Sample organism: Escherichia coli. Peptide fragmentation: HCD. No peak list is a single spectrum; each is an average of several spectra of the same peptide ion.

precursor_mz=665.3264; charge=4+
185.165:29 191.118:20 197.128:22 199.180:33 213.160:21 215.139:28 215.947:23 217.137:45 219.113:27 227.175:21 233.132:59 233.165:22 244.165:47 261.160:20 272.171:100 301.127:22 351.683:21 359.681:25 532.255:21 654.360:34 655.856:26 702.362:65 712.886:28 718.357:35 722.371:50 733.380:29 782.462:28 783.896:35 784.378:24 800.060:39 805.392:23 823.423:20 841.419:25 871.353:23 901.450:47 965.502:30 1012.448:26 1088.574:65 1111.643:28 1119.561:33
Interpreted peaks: 272.17 = y2 +PR | 532.26 = y4 +ME | 712.89 = y12(2+) | 901.45 = y15(2+) +DFD | 965.50 = y16(2+) +K | 805.39 = y20(3+) | 217.14 = a2
Top candidate: MIAEM[Oxidation]HKDFDALNILRPDMEPR 50% or M[Oxidation]IAEMHKDFDALNILRPDMEPR 40%
The peaks do not settle the modification site.
Source protein: Cysteine--tRNA ligase (cysS, P21888)
Protein positions: 92-113
Organism: Escherichia coli